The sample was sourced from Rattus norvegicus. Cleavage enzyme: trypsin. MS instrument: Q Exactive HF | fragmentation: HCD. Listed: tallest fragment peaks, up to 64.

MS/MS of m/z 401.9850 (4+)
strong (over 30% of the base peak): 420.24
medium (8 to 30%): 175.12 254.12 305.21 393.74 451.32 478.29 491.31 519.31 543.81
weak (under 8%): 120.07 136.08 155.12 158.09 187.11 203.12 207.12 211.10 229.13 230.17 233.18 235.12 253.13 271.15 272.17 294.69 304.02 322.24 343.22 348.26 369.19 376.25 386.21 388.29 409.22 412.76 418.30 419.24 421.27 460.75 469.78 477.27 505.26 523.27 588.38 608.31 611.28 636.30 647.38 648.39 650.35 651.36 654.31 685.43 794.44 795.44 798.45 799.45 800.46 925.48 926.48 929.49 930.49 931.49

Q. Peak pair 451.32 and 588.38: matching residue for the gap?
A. The gap comes to 137.06. The residue that fits is histidine (H), residue mass 137.06.

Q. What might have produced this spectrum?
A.
  [TMTpro]-DVMNRPHK[TMTpro] (confidence 99%)

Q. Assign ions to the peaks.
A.
  207.12 internal-PH-CO
  235.12 internal-PH
  271.15 internal-NR
  294.69 y2++
  305.21 whole tag
  343.22 y3++
  412.76 y4-NH3++
  420.24 b1+
  421.27 y4++
  451.32 y1+
  460.75 b5++
  469.78 y5-NH3++
  478.29 y5++
  491.31 a2+
  505.26 internal-NRPH
  519.31 b2+
  543.81 y6++
  588.38 y2+
  650.35 b3+
  685.43 y3+